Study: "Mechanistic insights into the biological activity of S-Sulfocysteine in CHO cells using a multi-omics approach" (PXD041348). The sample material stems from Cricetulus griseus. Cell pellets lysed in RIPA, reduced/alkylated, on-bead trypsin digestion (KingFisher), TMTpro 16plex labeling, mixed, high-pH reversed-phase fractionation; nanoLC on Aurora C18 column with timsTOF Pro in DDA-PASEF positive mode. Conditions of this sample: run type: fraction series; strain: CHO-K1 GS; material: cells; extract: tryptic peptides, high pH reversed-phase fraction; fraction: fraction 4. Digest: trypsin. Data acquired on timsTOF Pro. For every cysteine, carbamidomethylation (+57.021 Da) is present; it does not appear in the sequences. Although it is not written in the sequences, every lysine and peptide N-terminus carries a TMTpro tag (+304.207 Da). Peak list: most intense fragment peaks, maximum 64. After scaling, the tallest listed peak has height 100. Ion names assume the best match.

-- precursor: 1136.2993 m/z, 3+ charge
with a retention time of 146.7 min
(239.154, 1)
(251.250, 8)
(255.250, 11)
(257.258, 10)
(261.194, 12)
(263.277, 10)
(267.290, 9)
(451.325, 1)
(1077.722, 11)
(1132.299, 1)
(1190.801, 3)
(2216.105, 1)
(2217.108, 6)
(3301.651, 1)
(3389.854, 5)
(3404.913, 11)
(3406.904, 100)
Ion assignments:
  451.33 y1 +K
  1077.72 y4 +PPK
  1190.80 y5 +L
  2217.11 b17
  3406.90 precursor
Candidate: YFPAGNVVNQGFFEENVLPPKK
Estimated probability: 60%
Alternatives: none in contention